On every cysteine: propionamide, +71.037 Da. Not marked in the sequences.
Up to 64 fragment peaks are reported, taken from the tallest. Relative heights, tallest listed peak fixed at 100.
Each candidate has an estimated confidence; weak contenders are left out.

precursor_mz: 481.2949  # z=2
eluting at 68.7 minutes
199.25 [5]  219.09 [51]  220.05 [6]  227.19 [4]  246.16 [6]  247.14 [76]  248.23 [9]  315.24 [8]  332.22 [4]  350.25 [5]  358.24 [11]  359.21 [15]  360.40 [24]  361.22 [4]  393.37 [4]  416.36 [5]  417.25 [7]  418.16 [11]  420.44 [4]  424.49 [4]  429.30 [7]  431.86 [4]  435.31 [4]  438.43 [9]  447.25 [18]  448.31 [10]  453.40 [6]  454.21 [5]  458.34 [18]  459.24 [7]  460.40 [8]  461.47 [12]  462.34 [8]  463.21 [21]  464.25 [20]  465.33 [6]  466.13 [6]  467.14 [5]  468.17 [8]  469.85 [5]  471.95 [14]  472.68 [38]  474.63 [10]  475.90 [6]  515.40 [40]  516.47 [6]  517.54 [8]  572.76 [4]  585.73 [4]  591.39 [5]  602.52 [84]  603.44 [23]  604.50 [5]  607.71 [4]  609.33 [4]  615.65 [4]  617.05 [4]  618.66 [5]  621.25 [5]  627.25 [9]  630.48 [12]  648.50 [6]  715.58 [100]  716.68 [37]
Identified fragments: y2 = 246.16, y3 = 359.21, y4 = 458.34, y5 = 515.40, y6 = 602.52, y7 = 715.58, y7++ = 358.24, b2 = 247.14, b3 = 360.40, b4 = 447.25, b4-H2O = 429.30, a2 = 219.09, a3 = 332.22, precursor-H2O++ = 472.68, b3 M+1 = 361.22, y4 M+1 = 459.24, y5 M+1 = 516.47, y7 M+1 = 716.68
Candidate: VFISGVIAR
Posterior probability: 0.99
Next best: none close
Modifications: none; Chemical formula: C45H76N12O11; Theoretical neutral mass: 960.5757 Da; Precursor error: -0.4 ppm; Explained intensity: 61%; Bond coverage: 6 of 8; Protein match: Death-associated protein 1 (DAP, P51397); Residues: 57-65; Stretches of unproven order: V1-F2, A8-R9

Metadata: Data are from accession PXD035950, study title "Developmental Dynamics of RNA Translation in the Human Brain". Material from Homo sapiens was analysed. Experimental condition: material: neurons. Proteolysis: trypsin. Acquisition: CID on LTQ Orbitrap Velos. Expect fragment mass errors of up to 0.5 m/z.